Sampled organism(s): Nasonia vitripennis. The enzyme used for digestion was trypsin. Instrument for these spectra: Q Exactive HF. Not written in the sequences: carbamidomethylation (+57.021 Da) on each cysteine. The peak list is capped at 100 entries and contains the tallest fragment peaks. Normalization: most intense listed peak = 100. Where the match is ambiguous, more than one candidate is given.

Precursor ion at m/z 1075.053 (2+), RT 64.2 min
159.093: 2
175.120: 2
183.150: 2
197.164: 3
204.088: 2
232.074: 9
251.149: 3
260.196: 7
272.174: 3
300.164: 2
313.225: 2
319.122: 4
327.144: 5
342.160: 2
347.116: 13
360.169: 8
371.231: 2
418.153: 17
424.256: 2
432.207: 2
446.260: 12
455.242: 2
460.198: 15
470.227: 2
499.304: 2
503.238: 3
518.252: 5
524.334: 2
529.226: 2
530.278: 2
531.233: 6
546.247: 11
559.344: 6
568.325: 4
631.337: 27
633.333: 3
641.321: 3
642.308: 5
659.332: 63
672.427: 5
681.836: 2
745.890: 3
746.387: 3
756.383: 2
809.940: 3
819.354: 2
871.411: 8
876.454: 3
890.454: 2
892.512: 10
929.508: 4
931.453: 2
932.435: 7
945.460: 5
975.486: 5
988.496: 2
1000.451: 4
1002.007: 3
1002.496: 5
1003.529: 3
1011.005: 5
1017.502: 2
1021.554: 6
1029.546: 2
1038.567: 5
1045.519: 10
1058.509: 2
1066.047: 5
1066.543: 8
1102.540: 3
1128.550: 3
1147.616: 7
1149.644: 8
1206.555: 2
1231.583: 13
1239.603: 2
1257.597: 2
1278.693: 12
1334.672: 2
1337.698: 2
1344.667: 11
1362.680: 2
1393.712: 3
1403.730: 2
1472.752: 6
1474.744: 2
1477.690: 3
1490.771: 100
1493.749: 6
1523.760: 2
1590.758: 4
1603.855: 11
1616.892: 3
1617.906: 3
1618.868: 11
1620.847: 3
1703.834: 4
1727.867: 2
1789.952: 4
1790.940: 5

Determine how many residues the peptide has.
18 residues.

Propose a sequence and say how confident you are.
KACWIPDEKEGYLLGEIK
Estimated probability: 0.99

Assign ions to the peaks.
159.093  immonium W
232.074  internal AC
260.196  y2+
319.122  internal CW-CO
342.160  b3-H2O+
347.116  internal CW
360.169  b3+
371.231  y3-H2O+
418.153  internal ACW
446.260  y4+
460.198  internal CWI
470.227  internal PDEK
518.252  a4+
529.226  b4-NH3+
531.233  internal ACWI
546.247  b4+
559.344  y5+
631.337  y11-NH3++
641.321  b5-H2O+
642.308  b5-NH3+
659.332  b5+
672.427  y6+
745.890  y13++
746.387  y13++ M+1
756.383  b6+
871.411  b7+
892.512  y8+
945.460  b16++
975.486  y16++
1000.451  b8+
1002.007  b17++
1002.496  y17-NH3++
1011.005  y17++
1021.554  y9+
1066.047  precursor-H2O++
1066.543  precursor-NH3++
1128.550  b9+
1149.644  y10+
1257.597  b10+
1278.693  y11+
1393.712  y12+
1472.752  y13-H2O+
1477.690  b12+
1490.771  y13+
1590.758  b13+
1603.855  y14+
1703.834  b14+

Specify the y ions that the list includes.
y2, y4, y5, y6, y8, y9, y10, y11, y12, y13, y14, y16 and y17.

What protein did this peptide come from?
Myosin heavy chain, muscle (A0A7M7PYU5), residues 36 to 53 (shared; other genes: 28).

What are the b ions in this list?
b3, b4, b5, b6, b7, b8, b9, b10, b12, b13, b14, b16 and b17.